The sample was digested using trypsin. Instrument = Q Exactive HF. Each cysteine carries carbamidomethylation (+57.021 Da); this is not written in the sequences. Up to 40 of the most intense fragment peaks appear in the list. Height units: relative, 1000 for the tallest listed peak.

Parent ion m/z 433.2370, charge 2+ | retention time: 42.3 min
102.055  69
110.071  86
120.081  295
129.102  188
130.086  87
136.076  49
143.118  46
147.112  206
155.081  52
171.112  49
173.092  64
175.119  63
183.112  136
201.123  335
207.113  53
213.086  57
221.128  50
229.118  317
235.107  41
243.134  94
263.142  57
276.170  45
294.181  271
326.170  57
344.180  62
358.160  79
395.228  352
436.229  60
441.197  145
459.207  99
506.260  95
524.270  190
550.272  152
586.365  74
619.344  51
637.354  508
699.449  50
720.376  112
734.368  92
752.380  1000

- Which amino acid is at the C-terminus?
  Lysine (K).

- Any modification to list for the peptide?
  No reportable modification.

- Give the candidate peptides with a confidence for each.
  IDLETFK 0.99

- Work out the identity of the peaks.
  y1 at 147.11, y2 at 294.18, y3 at 395.23, y4 at 524.27, y5 at 637.35, y6 at 752.38, b2 at 229.12, y1-H2O at 129.10, y1-NH3 at 130.09, y2-H2O at 276.17, y4-H2O at 506.26, y5-H2O at 619.34, y6-H2O at 734.37, a2 at 201.12, internal LE at 243.13, internal LET-H2O at 326.17, internal LET at 344.18, internal DLE at 358.16, internal DLET at 459.21, imm(E) at 102.06, imm(F) at 120.08

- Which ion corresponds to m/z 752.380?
  It is y6 at m/z 752.380: the last 6 residues (DLETFK), charge 1+.